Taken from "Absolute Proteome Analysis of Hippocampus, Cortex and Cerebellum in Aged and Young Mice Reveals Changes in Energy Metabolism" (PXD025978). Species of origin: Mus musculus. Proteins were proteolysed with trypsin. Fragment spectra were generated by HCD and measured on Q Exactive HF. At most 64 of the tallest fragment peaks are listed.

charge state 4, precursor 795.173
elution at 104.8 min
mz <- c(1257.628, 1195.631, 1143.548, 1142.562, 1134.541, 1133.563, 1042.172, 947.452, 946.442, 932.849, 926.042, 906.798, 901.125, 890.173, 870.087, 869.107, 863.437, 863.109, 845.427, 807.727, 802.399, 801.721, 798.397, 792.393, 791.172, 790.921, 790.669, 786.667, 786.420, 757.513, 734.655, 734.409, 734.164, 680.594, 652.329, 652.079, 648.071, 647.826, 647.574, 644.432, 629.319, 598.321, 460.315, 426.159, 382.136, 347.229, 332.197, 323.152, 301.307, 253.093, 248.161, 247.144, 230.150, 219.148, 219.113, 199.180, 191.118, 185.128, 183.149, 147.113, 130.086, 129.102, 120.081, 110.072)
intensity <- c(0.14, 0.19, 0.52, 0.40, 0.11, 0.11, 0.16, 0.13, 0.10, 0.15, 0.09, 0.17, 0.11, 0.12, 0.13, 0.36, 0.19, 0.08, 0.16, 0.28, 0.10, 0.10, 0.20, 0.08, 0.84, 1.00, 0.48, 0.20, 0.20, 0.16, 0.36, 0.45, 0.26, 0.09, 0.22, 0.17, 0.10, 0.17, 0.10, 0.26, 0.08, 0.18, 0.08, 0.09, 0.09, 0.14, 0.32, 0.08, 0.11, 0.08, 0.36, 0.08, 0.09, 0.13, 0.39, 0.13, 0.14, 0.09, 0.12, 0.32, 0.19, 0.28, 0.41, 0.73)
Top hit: EDHQTWRNFIELVRETTAGHLALLVTK
Est. probability: 0.90
Modifications: none
Explained intensity: 53%
Backbone bonds with an ion: 11 of 26
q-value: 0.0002
Identified fragments: 147.113 is y1 | 248.161 is y2 | 347.229 is y3 | 460.315 is y4 | 644.432 is y6 | 757.513 is y7 | 926.042 is y17(2+) | 890.173 is y23(3+) | 932.849 is y24(3+) | 382.136 is b3 | 1142.562 is b19(2+) | 807.727 is b20(3+) | 845.427 is b21(3+) | 869.107 is b22(3+) | 906.798 is b23(3+) | 129.102 is y1-18 | 130.086 is y1-17 | 230.150 is y2-18 | 1133.563 is b19-18(2+) | 790.669 is prec-18(4+) | 790.921 is prec-17(4+) | 185.128 is internal LA | 253.093 is internal DH | 110.072 is imm H | 120.081 is imm F | 791.172 is prec-17(4+) isotope